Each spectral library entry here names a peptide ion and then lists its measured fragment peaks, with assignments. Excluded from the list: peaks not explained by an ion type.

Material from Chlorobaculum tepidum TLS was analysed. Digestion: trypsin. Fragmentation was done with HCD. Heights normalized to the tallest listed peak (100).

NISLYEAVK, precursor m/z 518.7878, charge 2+
[183.113, 18] "internal-IS-H2O"
[200.140, 100] "a2+"
[201.087, 3] "internal-EA"
[201.123, 7] "internal-IS"
[211.108, 3] "b2-NH3+"
[228.134, 16] "b2+"
[246.181, 7] "y2+"
[249.160, 2] "internal-LY-CO"
[277.155, 2] "internal-LY"
[293.113, 6] "internal-YE"
[297.156, 3] "b3-H2O+"
[315.166, 2] "b3+"
[317.219, 10] "y3+"
[364.151, 11] "internal-YEA"
[364.188, 5] "internal-SLY"
[406.197, 2] "internal-LYE"
[428.251, 3] "b4+"
[446.261, 8] "y4+"
[493.230, 7] "internal-SLYE"
[609.324, 13] "y5+"
[722.409, 10] "y6+"
[791.429, 2] "y7-H2O+"
[809.440, 80] "y7+"
Confidence in the match: near certain

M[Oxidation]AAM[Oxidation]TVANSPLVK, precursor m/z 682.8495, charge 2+
[191.085, 67] "a2+"
[211.144, 23] "internal-PL"
[219.080, 100] "b2+"
[226.119, 28] "b3-CH4SO+"
[246.181, 19] "y2+"
[262.121, 12] "a3+"
[273.119, 6] "internal-ANS"
[290.117, 65] "b3+"
[310.213, 9] "internal-PLV"
[373.153, 16] "b4-CH4SO+"
[437.153, 16] "b4+"
[456.318, 75] "y4+"
[543.350, 26] "y5+"
[619.256, 12] "b6-H2O+"
[657.394, 30] "y6+"
[728.431, 96] "y7+"
[822.342, 7] "b8+"
[827.500, 57] "y8+"
[928.546, 78] "y9+"
[1011.582, 44] "y10-CH4SO+"
[1075.582, 36] "y10+"
[1082.620, 37] "y11-CH4SO+"
[1146.614, 20] "y11+"
Confidence in the match: near certain

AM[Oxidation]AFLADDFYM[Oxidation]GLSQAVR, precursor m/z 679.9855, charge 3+
[205.064, 5] "internal-M[Oxidation]G"
[219.080, 26] "b2+"
[219.113, 7] "internal-AF"
[226.119, 6] "b3-CH4SO+"
[274.188, 10] "y2+"
[290.117, 30] "b3+"
[302.099, 6] "internal-ADD"
[332.199, 7] "internal-AFL"
[345.223, 8] "y3+"
[366.149, 6] "internal-M[Oxidation]AF"
[386.205, 5] "internal-GLSQ"
[409.190, 7] "a4+"
[437.186, 11] "b4+"
[473.284, 11] "y4+"
[522.274, 7] "a5+"
[550.273, 5] "b5+"
[557.305, 5] "b6-CH4SO+"
[560.316, 52] "y5+"
[673.400, 17] "y6+"
[730.421, 100] "y7+"
[813.458, 33] "y8-CH4SO+"
[851.364, 12] "b8+"
[877.458, 36] "y8+"
[976.522, 14] "y9-CH4SO+"
[980.421, 6] "b9-H2O+"
[998.424, 9] "b9+"
[1040.521, 14] "y9+"
Confidence in the match: near certain

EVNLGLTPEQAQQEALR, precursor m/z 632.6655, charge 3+
[197.128, 50] "internal-LT-H2O"
[199.108, 28] "internal-TP"
[200.103, 16] "internal-QA"
[201.123, 54] "a2+"
[211.107, 15] "b2-H2O+"
[215.139, 31] "internal-LT"
[227.103, 32] "internal-PE"
[229.118, 14] "b2+"
[272.160, 18] "internal-GLT"
[285.156, 14] "internal-NLG"
[288.203, 19] "y2+"
[325.151, 70] "b3-H2O+"
[343.161, 27] "b3+"
[355.161, 36] "internal-PEQ"
[359.241, 20] "y3+"
[438.236, 16] "b4-H2O+"
[463.249, 16] "y8-H2O++"
[488.283, 27] "y4+"
[495.257, 18] "b5-H2O+"
[576.788, 20] "y10-NH3++"
[585.299, 32] "y10++"
[616.342, 65] "y5+"
[635.820, 17] "y11++"
[744.401, 55] "y6+"
[815.436, 100] "y7+"
[926.468, 18] "y8-NH3+"
[943.497, 58] "y8+"
[1072.536, 34] "y9+"
[1169.592, 45] "y10+"
Confidence in the match: near certain

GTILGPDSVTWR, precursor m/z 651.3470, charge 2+
[254.150, 37] "b3-H2O+"
[272.161, 8] "b3+"
[430.718, 10] "y7++"
[462.246, 7] "y3+"
[648.347, 29] "y5+"
[763.375, 8] "y6+"
[860.428, 44] "y7+"
[917.449, 100] "y8+"
[1030.533, 34] "y9+"
Confidence in the match: near certain